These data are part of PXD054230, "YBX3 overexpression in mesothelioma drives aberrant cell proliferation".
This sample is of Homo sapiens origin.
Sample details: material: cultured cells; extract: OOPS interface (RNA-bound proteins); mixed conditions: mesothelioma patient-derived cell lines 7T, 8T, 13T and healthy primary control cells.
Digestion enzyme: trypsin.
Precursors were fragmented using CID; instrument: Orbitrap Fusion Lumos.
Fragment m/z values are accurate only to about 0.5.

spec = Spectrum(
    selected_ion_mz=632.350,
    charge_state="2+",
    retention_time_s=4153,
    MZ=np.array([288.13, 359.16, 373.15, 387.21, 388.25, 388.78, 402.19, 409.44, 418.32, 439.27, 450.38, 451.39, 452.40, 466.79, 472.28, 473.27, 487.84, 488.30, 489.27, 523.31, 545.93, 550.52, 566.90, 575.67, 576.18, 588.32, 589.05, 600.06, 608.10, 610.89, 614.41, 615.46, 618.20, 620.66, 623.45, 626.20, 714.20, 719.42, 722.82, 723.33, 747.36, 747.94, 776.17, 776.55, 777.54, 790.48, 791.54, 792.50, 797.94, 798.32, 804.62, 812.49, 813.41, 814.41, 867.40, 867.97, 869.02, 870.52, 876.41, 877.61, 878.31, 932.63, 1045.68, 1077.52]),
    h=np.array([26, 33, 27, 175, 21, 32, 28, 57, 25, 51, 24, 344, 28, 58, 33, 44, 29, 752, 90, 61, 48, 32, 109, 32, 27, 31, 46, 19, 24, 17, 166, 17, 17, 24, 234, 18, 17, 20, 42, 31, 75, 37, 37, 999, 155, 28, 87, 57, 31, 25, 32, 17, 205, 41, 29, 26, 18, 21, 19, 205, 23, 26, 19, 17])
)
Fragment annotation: 288.13 = b2, 359.16 = a3, 387.21 = b3, 388.25 = b3 M+1, 388.78 = y4(2+), 451.39 = y1, 452.40 = y1 M+1, 488.30 = b4, 489.27 = b4 M+1, 545.93 = y7(2+), 550.52 = y2, 623.45 = precursor-H2O(2+), 776.55 = y4, 777.54 = y4 M+1, 813.41 = b7, 814.41 = b7 M+1, 877.61 = y5
Best match: [Acetyl]-MNVTPEVK[TMTpro]
ID confidence: 0.95
Other contenders: none found
Elemental formula: C49[13C]7H95N11[15N]2O17S; Calculated mass: 1262.6865 Da; Explained intensity: 67%; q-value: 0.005; Protein match: G patch domain-containing protein 4 (GPATCH4, Q5T3I0); Taxon: Homo sapiens; Neutral mass: 1262.685 Da; Order taken from the database: P5-E6